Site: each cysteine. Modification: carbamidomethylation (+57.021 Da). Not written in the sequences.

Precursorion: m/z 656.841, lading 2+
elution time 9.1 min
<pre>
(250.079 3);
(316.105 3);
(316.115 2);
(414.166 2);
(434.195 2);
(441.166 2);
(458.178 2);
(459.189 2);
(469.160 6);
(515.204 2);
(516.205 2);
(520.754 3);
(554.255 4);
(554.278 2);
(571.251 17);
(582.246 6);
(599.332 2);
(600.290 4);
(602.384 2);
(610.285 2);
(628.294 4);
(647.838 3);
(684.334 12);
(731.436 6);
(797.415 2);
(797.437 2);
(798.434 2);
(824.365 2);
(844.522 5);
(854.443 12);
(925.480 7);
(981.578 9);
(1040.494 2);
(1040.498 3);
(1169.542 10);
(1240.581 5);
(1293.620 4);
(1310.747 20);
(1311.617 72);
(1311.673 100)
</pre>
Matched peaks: 469.160 [b4], 554.255 [a5], 582.246 [b5], 599.332 [y10++], 602.384 [y5], 647.838 [parent-H2O++], 731.436 [y6], 824.365 [b7], 844.522 [y7], 981.578 [y8]
Interpretation: DSEHIELVSKR, 0.90
Precursor neutral mass: 1311.667 Da
Stretches of unproven order: S2-E3, V8-R11

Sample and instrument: The protease used was trypsin.